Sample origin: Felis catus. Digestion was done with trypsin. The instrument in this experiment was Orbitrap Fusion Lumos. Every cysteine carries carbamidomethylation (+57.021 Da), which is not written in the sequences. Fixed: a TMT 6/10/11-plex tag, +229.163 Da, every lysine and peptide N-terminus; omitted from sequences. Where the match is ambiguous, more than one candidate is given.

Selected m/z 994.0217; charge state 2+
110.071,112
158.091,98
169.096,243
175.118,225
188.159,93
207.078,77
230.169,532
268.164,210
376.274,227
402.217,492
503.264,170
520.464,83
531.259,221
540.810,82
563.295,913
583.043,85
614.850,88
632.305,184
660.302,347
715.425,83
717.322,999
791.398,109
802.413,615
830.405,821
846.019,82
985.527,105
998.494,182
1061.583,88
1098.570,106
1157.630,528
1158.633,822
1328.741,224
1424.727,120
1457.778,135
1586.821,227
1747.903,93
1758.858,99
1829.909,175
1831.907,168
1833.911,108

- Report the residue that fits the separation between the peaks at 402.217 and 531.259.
  The step is 129.042; glutamate (E) has residue mass 129.043 and matches it.

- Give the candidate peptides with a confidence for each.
  GDEEGIPAVVIDMSGLR
Certainty: 0.99

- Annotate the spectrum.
  158.091 -> y1-NH3, 169.096 -> int(PA), 175.118 -> y1, 230.169 -> tag ion, 268.164 -> int(GIP), 402.217 -> b2, 503.264 -> a3, 531.259 -> b3, 563.295 -> y5, 632.305 -> a4, 660.302 -> b4, 717.322 -> b5, 791.398 -> y7, 802.413 -> a6, 830.405 -> b6, 998.494 -> b8, 1157.630 -> y11

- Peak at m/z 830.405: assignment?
  The peak at m/z 830.405 comes from b6, that is, the first 6 residues (GDEEGI), charge 1+.